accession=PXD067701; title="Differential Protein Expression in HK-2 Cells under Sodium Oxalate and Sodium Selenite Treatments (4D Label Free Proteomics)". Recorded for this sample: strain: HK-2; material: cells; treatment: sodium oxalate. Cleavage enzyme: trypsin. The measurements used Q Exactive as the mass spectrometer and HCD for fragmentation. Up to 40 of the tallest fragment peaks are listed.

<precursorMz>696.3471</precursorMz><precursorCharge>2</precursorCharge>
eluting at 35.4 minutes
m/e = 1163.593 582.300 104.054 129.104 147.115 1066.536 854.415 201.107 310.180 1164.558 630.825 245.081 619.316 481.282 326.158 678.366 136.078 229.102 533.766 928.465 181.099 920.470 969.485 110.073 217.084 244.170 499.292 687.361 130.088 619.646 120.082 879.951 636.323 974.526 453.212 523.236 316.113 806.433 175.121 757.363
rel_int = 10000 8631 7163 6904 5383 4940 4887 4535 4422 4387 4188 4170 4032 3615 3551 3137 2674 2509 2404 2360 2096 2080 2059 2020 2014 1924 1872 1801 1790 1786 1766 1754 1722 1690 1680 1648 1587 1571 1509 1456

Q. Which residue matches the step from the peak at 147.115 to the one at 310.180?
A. The gap comes to 163.065. The residue that fits is tyrosine (Y), residue mass 163.063.

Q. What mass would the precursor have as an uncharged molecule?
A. That works out to 1390.680 Da: (m/z − 1.00728) × 2.

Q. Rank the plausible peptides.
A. {"MPPPGGYGPIDYK": "99%"}

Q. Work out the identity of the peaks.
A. y1 (147.115), y2 (310.180), y9 (969.485), y10 (1066.536), y10++ (533.766), y11 (1163.593), y11++ (582.300), y12++ (630.825), b2 (229.102), b3 (326.158), y1-H2O (129.104), y1-NH3 (130.088), a2 (201.107), Imm-M (104.054), Imm-Y (136.078)

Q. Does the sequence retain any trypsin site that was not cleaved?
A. Zero.

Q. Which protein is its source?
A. NADH dehydrogenase [ubiquinone] 1 alpha subcomplex subunit 13 (NDUFA13, Q9P0J0), residues 10 to 22.

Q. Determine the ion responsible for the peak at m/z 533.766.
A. Ion y10++ is the peak at m/z 533.766: the last 10 residues (PGGYGPIDYK), charge 2+.